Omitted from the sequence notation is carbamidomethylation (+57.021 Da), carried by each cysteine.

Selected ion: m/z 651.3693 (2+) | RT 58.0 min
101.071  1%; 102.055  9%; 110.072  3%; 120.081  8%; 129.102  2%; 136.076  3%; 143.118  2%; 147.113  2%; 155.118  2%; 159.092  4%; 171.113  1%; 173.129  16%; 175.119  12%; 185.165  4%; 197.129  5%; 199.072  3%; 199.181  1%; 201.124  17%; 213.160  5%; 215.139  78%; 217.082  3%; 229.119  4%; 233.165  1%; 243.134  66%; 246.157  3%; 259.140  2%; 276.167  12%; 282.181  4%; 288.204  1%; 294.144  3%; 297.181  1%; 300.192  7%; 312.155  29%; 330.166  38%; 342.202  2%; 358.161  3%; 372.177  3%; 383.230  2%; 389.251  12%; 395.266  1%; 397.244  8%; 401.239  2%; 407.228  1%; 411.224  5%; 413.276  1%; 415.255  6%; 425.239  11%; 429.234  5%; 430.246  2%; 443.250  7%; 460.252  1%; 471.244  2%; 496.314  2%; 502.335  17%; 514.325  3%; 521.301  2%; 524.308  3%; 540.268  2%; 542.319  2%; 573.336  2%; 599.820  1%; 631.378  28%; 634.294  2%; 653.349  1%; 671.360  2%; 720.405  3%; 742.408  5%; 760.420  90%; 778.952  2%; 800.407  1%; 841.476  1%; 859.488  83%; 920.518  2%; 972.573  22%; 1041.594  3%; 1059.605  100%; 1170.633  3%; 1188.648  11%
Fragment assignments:
ion	m/z
immonium E	102.055
internal SL-CO	173.129
y1	175.119
internal LV-CO	185.165
internal ES-H2O	199.072
internal SL	201.124
internal LV	213.160
a2	215.139
internal ES	217.082
internal VE	229.119
b2	243.134
y2-NH3	259.140
y2	276.167
internal SLV-H2O	282.181
internal SLV	300.192
b3-H2O	312.155
b3	330.166
internal LVE	342.202
internal VEE	358.161
internal EEL	372.177
y3	389.251
a4	415.255
b4-H2O	425.239
internal ESLV	429.234
y7(2+)	430.246
b4	443.250
internal LVEE	471.244
y4	502.335
a5	514.325
y9-H2O(2+)	521.301
b5-H2O	524.308
b5	542.319
y5	631.378
b6-H2O	653.349
b6	671.360
y6-H2O	742.408
y6	760.420
b7	800.407
y7-H2O	841.476
y7	859.488
y8	972.573
y9-H2O	1041.594
y9	1059.605
y10-H2O	1170.633
y10	1188.648
Likeliest peptide: LESLVEELITR
Chance of being right: 0.99
PTMs: none; Calculated mass: 1300.7238 Da; Intensity explained: 90%; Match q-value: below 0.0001; Source protein: Chaperone protein DnaK (dnaK, Q0K757); Species: Cupriavidus necator; Observed mass: 1300.724 Da; Order not fixed by the main ion series: none

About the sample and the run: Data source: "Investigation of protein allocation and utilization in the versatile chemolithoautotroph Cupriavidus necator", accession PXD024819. Taxon: Cupriavidus necator H16. Experimental condition: strain: H16 (DSM 428); genome: GCA_000009285.2; material: whole cells; setting: chemostat steady state; medium: minimal medium, ammonium limitation (fructose carbon source); dilution rate: 0.20 per hour. Protein digestion was performed with trypsin. These are HCD spectra acquired on Q Exactive HF.